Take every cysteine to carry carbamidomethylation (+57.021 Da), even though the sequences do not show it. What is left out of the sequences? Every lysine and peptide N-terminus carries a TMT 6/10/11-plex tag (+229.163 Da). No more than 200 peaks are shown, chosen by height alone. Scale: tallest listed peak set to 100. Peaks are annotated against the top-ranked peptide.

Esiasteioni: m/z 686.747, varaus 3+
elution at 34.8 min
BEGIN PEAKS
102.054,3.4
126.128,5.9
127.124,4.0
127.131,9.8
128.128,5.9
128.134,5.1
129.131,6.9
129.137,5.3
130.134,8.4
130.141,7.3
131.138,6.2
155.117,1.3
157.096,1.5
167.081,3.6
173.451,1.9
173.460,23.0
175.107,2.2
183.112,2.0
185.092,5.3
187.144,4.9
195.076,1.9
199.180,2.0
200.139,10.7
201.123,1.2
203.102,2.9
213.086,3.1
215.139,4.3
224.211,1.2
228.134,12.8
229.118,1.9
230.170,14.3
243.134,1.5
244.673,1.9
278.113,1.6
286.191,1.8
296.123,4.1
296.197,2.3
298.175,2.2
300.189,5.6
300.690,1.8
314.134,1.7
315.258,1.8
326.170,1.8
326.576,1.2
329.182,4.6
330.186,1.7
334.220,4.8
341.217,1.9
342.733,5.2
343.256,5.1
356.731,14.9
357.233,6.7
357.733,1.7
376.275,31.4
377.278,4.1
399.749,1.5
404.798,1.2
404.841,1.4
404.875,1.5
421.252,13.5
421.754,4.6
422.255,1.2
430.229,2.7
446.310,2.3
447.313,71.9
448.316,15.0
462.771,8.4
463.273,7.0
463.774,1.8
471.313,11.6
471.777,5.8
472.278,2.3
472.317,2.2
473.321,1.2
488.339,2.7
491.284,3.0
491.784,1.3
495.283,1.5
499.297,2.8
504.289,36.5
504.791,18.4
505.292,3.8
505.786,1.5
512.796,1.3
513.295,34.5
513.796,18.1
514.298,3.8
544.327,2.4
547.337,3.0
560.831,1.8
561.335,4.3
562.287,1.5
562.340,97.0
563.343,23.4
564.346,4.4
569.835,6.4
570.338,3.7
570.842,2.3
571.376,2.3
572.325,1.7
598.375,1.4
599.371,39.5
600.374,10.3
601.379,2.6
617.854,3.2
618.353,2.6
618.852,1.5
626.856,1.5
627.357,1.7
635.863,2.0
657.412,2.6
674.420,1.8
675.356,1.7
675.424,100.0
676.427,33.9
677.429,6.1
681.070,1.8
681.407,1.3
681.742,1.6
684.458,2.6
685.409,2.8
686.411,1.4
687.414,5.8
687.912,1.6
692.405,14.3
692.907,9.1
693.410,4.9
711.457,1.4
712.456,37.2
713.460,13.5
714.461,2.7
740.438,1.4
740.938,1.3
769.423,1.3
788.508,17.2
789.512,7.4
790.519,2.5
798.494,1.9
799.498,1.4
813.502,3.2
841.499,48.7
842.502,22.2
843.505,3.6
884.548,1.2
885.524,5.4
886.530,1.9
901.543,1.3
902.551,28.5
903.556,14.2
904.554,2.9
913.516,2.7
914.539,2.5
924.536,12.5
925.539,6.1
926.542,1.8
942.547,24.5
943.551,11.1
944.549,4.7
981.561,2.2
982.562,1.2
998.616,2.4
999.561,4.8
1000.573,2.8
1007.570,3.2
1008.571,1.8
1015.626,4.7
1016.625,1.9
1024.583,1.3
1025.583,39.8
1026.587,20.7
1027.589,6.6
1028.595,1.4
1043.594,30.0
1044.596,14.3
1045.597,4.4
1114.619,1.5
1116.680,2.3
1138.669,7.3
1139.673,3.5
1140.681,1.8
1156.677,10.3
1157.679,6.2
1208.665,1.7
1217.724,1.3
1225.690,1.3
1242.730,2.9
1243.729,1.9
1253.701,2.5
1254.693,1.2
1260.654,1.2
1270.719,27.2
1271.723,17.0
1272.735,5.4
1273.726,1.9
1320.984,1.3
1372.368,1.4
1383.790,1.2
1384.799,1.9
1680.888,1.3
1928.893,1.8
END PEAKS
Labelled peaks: 102.054 -> imm(E) | 126.128 -> tag reporter | 127.124 -> tag reporter | 127.131 -> tag reporter | 128.128 -> tag reporter | 128.134 -> tag reporter | 129.131 -> tag reporter | 129.137 -> tag reporter | 130.134 -> tag reporter | 130.141 -> tag reporter | 131.138 -> tag reporter | 175.107 -> int(TT-CO) | 185.092 -> int(TT-H2O) | 187.144 -> int(TL-CO) | 200.139 -> int(LN-CO) | 201.123 -> int(LD-CO) | 203.102 -> int(TT) | 215.139 -> int(TL) | 228.134 -> int(LN) | 229.118 -> int(LD) | 230.170 -> cleaved tag | 243.134 -> int(IE) | 315.258 -> a1 | 329.182 -> int(TLN) | 330.186 -> int(TLN) isotope | 341.217 -> int(LNI) | 343.256 -> b1 | 376.275 -> y1 | 377.278 -> y1 isotope | 430.229 -> int(TTLN) | 447.313 -> y2 | 448.316 -> y2 isotope | 471.313 -> b2 | 472.317 -> b2 isotope | 473.321 -> b2 2nd isotope | 544.327 -> y3-H2O | 562.340 -> y3 | 563.343 -> y3 isotope | 564.346 -> y3 2nd isotope | 571.376 -> a3 | 599.371 -> b3 | 600.374 -> b3 isotope | 601.379 -> b3 2nd isotope | 657.412 -> y4-H2O | 675.424 -> y4 | 676.427 -> y4 isotope | 677.429 -> y4 2nd isotope | 681.070 -> p-NH3^3+ | 681.407 -> p-NH3^3+ isotope | 681.742 -> p-NH3^3+ 2nd isotope | 684.458 -> a4 | 712.456 -> b4 | 713.460 -> b4 isotope | 714.461 -> b4 2nd isotope | 788.508 -> y5 | 789.512 -> y5 isotope | 790.519 -> y5 2nd isotope | 813.502 -> a5 | 841.499 -> b5 | 842.502 -> b5 isotope | 843.505 -> b5 2nd isotope | 884.548 -> y6-H2O | 885.524 -> y6-NH3 | 886.530 -> y6-NH3 isotope | 902.551 -> y6 | 903.556 -> y6 isotope | 904.554 -> y6 2nd isotope | 924.536 -> b6-H2O | 925.539 -> b6-H2O isotope | 926.542 -> b6-H2O 2nd isotope | 942.547 -> b6 | 943.551 -> b6 isotope | 944.549 -> b6 2nd isotope | 998.616 -> y7-NH3 | 1015.626 -> y7 | 1016.625 -> y7 isotope | 1025.583 -> b7-H2O | 1026.587 -> b7-H2O isotope | 1027.589 -> b7-H2O 2nd isotope | 1028.595 -> b7-H2O 3rd isotope | 1043.594 -> b7 | 1044.596 -> b7 isotope | 1045.597 -> b7 2nd isotope | 1116.680 -> y8 | 1138.669 -> b8-H2O | 1139.673 -> b8-H2O isotope | 1140.681 -> b8-H2O 2nd isotope | 1156.677 -> b8 | 1157.679 -> b8 isotope | 1217.724 -> y9 | 1242.730 -> a9 | 1243.729 -> a9 isotope | 1253.701 -> b9-NH3 | 1270.719 -> b9 | 1271.723 -> b9 isotope | 1272.735 -> b9 2nd isotope
Peptide: IQQIETTLNILDAK
Confidence: confident
Other possibilities: none in contention
Modified residues: only the fixed ones
Elemental formula: C86[13C]8H162N20[15N]2O28
Intensity explained: 73%
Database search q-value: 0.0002
Protein: WASH complex subunit 3 (WASHC3, Q9Y3C0)
Protein's organism: Homo sapiens

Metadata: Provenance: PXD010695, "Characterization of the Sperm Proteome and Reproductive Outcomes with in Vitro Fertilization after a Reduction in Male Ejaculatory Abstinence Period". Species sampled: Homo sapiens. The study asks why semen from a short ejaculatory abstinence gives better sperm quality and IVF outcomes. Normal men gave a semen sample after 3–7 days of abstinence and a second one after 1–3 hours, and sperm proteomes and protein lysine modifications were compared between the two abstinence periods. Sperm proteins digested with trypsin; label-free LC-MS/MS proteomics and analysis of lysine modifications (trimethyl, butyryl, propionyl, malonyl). Experimental condition: material: sperm from semen; clinical group: normal. Protease: trypsin. The peptide ions were fragmented by HCD; the mass spectrometer was Orbitrap Fusion.